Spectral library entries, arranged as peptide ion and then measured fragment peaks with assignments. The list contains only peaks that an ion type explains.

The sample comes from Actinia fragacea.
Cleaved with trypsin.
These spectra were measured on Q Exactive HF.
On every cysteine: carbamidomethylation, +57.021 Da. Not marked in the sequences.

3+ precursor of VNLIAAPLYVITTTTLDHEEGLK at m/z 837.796
[169.097,7] [int(AP)]
[183.149,9] [int(PL-CO)]
[186.123,6] [a2]
[197.091,10] [b2-NH3]
[200.139,6] [int(NL-CO)]
[211.143,14] [int(PL)]
[214.118,100] [b2]
[228.134,9] [int(NL)]
[240.133,6] [int(AAP)]
[282.180,9] [int(APL)]
[298.212,6] [int(LIA)]
[327.201,54] [b3]
[341.217,7] [int(NLI)]
[353.217,7] [int(IAAP)]
[374.206,26] [int(PLY)]
[445.243,5] [int(APLY)]
[473.274,22] [int(PLYV)]
[586.358,10] [int(PLYVI)]
[712.359,14] [y6]
[827.387,8] [y7]
[860.440,8] [y15++]
[940.470,7] [y8]
[965.508,21] [y17++]
[1001.027,7] [y18++]
[1036.546,8] [y19++]
[1041.518,10] [y9]
[1142.565,14] [y10]
[1243.612,17] [y11]
[1344.661,34] [y12]
[1457.743,31] [y13]
[1556.811,15] [y14]
[1719.873,7] [y15]
Confidence in the match: secure

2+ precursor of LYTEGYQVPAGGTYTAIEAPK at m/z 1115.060
[136.075,9] [immonium Y]
[244.165,10] [y2]
[249.158,4] [a2]
[277.153,7] [b2]
[288.118,4] [int(TEG)]
[292.128,4] [int(YQ)]
[315.202,5] [y3]
[349.149,9] [int(GYQ)]
[444.244,5] [y4]
[451.180,5] [int(YTEG)]
[478.191,4] [int(EGYQ)]
[546.254,7] [b5-H2O]
[557.327,4] [y5]
[628.363,4] [y6]
[699.329,4] [a6]
[709.315,5] [b6-H2O]
[727.328,5] [b6]
[837.375,6] [b7-H2O]
[855.381,6] [b7]
[936.444,7] [b8-H2O]
[954.456,6] [b8]
[1089.563,6] [y11-H2O]
[1107.565,6] [y11]
[1275.654,100] [y13]
[1374.724,14] [y14]
[1485.750,4] [y15-NH3]
[1502.786,5] [y15]
Confidence in the match: secure